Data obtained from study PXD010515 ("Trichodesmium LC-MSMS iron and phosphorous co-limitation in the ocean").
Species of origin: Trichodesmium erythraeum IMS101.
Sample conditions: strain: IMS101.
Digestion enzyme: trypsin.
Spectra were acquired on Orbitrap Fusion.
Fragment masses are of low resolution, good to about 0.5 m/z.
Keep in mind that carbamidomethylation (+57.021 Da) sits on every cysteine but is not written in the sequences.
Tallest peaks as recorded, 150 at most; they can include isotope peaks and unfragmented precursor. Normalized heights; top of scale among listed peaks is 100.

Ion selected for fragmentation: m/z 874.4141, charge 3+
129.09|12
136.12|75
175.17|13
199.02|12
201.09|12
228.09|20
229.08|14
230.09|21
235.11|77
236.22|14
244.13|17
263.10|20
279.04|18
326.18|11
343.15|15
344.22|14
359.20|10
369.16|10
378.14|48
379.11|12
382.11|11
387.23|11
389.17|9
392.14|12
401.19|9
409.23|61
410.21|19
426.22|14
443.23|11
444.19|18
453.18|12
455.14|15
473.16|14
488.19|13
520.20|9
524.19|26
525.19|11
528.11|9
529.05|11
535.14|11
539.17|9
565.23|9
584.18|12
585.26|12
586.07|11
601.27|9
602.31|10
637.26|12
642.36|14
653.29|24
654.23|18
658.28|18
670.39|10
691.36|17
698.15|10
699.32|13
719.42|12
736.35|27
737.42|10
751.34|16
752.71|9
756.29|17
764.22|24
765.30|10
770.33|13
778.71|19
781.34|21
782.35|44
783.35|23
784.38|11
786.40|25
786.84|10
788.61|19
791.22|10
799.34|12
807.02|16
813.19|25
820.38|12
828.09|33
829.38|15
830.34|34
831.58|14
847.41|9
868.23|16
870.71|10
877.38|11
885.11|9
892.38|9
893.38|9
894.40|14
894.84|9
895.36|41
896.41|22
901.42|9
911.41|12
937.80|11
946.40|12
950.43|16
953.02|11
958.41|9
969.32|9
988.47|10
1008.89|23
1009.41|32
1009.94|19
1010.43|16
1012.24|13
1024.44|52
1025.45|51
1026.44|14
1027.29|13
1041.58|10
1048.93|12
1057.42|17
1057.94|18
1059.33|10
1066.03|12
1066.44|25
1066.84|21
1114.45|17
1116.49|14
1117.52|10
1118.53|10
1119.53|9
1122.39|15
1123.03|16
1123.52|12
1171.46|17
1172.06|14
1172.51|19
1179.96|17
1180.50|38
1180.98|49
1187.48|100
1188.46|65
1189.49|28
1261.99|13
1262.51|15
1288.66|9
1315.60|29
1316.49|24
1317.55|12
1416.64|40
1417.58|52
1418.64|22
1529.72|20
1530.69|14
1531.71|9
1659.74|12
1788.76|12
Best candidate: VYDLNTQEEITKYELEEDFSR - 99%
Calculated mass: 2620.2181 Da; Intensity explained: 40%; Protein: Stress protein (Tery_5063, Q10UV7); Location: 132-152; Protein's organism: Trichodesmium erythraeum; Precursor neutral mass: 2620.220 Da; Residues whose order the peaks leave open: V1-Y2
Matched peaks:
ion	m/z
y1	175.17
y3	409.23
y4	524.19
y5	653.29
y6	782.35
y7	895.36
y8	1024.44
y9	1187.48
y10	1315.60
y10(2+)	658.28
y11	1416.64
y12	1529.72
y13(2+)	830.34
y14(2+)	894.40
y15(2+)	958.41
y16(2+)	1009.41
y17(2+)	1066.44
y18(2+)	1123.03
b2	263.10
b3	378.14
b13(2+)	799.34
b19(2+)	1180.98
y2-H2O	244.13
y7-H2O	877.38
b8-NH3	946.40
a2	235.11
y3-NH3 or y6(2+)	392.14
immonium Y	136.12
b3 iso1	379.11
y3 iso1	410.21
y4 iso1	525.19
y6 iso1	783.35
y7 iso1	896.41
y9 iso1	1188.46
y10 iso1	1316.49
y12 iso1	1530.69